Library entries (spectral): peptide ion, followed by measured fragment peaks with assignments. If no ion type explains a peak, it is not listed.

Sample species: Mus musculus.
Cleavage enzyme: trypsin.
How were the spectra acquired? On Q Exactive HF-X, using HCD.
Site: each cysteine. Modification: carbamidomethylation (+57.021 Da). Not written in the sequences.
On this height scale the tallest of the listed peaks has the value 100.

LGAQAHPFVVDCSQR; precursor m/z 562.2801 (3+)
> 110.072;100 H immonium
> 303.177;77 y2
> 786.373;59 y14++
> 1107.526;49 y9
> 120.081;24 F immonium
> 175.119;23 y1
> 665.265;23 y5
> 171.113;22 b2
> 550.235;21 y4
> 764.336;18 y6
> 101.071;15 Q immonium
ID confidence: secure, 99%

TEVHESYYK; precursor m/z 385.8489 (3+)
> 129.102;100 y1-H2O
> 136.076;96 Y immonium
> 413.689;77 y6++
> 110.072;75 H immonium
> 147.113;42 y1
> 203.103;41 a2
> 518.739;38 y8-H2O++
> 463.224;34 y7++
> 689.315;30 y5
> 130.087;25 y1-NH3
> 102.055;20 E immonium
> 310.175;17 y2
> 560.271;16 y4
> 826.374;15 y6
ID confidence: secure, 99%